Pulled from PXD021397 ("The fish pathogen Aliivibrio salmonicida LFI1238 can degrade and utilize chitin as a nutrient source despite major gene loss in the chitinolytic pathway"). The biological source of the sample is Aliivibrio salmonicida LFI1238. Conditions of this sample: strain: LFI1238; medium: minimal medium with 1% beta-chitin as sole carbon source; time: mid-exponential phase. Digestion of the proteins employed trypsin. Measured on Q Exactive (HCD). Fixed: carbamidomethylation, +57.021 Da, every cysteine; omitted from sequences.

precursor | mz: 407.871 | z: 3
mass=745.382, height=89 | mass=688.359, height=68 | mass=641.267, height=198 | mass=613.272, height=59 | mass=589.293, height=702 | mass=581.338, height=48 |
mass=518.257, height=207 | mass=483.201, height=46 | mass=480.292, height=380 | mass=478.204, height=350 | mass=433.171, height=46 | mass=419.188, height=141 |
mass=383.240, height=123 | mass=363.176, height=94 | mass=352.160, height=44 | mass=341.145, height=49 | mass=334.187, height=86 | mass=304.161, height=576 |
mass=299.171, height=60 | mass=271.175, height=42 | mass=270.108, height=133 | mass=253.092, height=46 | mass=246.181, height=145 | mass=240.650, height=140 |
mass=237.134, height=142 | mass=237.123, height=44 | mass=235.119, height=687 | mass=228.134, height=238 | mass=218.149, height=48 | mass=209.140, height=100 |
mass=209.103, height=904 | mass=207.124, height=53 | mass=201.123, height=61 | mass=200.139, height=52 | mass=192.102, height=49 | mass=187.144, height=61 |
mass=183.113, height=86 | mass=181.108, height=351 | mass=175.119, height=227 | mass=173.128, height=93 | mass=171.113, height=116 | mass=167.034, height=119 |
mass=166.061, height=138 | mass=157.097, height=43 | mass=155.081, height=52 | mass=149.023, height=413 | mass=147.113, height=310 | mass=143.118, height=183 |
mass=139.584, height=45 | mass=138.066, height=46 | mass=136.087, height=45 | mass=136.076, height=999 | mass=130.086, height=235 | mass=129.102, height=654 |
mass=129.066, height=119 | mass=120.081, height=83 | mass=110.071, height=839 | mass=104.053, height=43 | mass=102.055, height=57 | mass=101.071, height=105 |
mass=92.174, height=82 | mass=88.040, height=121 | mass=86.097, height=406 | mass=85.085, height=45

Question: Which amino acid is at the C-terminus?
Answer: K (lysine).

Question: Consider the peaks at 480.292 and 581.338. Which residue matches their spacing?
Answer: It works out to 101.046, which fits threonine (T) (residue mass 101.048).

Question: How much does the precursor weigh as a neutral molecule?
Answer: 1220.591 Da, found by subtracting 1.00728 from the m/z and multiplying the difference by 3.

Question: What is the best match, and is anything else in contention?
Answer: HAPGDYTPHVK, 99%

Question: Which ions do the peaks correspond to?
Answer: immonium Y = 136.076; b2 = 209.103; immonium H = 110.071; internal PH = 235.119; y1-H2O = 129.102; y4 = 480.292; a2 = 181.108; b5 = 478.204; y1 = 147.113; y1-NH3 = 130.086; b6 = 641.267; y2 = 246.181; internal HV = 237.134; y4 2+ = 240.650; internal PGD = 270.108; y3 = 383.240; immonium D = 88.040; internal HV-CO = 209.140; b4 = 363.176; internal PHV = 334.187; a6 = 613.272; internal PH-CO = 207.124; internal PG = 155.081; internal APGD = 341.145; y5 = 581.338; internal PGDY = 433.171

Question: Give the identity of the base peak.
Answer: m/z 136.076 represents immonium Y, namely the immonium ion of tyrosine.

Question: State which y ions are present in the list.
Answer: y1, y2, y3, y4 and y5.

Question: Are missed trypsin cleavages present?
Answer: No missed cleavages.

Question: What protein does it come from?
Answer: UPF0250 protein VSAL_I0981 (VSAL_I0981, B6EIF5), residues 40 to 50.